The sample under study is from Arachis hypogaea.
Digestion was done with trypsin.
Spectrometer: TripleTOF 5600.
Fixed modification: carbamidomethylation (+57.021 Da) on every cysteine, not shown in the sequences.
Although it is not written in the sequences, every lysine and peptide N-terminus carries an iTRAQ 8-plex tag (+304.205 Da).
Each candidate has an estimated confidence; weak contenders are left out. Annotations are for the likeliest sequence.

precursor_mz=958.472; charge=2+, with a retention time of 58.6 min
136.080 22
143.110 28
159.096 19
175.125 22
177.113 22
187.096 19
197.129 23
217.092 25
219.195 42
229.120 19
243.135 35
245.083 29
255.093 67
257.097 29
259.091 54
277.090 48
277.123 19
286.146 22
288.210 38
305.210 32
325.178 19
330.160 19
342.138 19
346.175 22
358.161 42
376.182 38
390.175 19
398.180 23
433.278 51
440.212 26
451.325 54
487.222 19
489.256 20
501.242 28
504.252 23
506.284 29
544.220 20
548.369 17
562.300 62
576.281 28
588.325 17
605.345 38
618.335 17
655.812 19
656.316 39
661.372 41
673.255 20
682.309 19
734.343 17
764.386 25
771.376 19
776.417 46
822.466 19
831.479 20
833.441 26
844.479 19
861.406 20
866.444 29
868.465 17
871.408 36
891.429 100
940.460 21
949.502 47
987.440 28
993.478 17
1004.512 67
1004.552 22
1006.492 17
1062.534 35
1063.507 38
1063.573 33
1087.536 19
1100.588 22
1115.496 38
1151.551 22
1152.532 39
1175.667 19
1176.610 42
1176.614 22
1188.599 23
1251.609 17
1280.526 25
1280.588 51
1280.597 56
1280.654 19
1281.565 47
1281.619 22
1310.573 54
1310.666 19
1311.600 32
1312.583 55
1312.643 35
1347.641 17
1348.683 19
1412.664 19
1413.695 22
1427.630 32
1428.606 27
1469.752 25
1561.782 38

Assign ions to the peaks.
y2-H2O	243.135
whole tag	305.210
y3-H2O	358.161
b1	433.278
y4	489.256
b3	661.372
b4	776.417
b5	891.429
b6	1004.512
b7	1151.551
b8	1280.597

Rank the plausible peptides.
#1 QEVDDLM[+15.9949]EFIDEI (prob. 99%)

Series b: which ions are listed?
b1, b3, b4, b5, b6, b7 and b8.

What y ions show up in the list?
y4.